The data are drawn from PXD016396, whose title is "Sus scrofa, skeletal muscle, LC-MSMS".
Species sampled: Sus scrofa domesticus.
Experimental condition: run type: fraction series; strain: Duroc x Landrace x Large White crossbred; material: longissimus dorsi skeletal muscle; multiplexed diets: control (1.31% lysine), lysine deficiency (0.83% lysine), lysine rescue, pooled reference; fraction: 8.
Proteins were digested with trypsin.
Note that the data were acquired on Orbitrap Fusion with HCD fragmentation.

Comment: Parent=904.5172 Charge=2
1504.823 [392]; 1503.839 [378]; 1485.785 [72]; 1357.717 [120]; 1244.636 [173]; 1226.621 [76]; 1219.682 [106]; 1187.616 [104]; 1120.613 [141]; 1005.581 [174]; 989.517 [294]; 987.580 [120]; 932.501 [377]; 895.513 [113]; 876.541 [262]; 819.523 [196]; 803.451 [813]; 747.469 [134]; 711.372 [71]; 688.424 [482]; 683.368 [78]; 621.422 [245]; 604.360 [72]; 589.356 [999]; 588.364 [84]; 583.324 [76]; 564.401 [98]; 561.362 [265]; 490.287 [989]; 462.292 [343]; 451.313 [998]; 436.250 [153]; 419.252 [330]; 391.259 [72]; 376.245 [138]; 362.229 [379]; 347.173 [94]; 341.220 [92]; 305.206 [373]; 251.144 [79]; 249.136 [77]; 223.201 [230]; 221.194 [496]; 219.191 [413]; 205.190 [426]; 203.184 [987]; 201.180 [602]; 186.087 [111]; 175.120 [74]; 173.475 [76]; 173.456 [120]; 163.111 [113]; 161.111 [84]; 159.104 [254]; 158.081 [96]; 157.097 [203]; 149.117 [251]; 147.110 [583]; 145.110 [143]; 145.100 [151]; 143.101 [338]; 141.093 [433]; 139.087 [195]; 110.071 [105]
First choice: [iTRAQ8plex]-GGAVVDEGPTGIK[iTRAQ8plex], secure
PTMs: an iTRAQ 8-plex tag on the N-terminus and an iTRAQ 8-plex tag on K13 | Formula: C65[13C]14H134N20[15N]2O25 | Monoisotopic mass: 1807.0301 Da | Precursor mass error: -5.7 ppm | Bond coverage: 11 of 12 | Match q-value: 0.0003
Fragment annotation: 362.229 is b(1), 391.259 is a(2), 419.252 is b(2), 451.313 is y(1), 462.292 is a(3), 490.287 is b(3), 561.362 is a(4), 564.401 is y(2), 589.356 is b(4), 621.422 is y(3), 688.424 is b(5), 803.451 is b(6), 819.523 is y(5), 876.541 is y(6), 895.513 is p-H2O(2+), 932.501 is b(7), 987.580 is y(7)-H2O, 989.517 is b(8), 1005.581 is y(7), 1120.613 is y(8), 1187.616 is b(10), 1219.682 is y(9), 1226.621 is b(11)-H2O, 1244.636 is b(11), 1357.717 is b(12)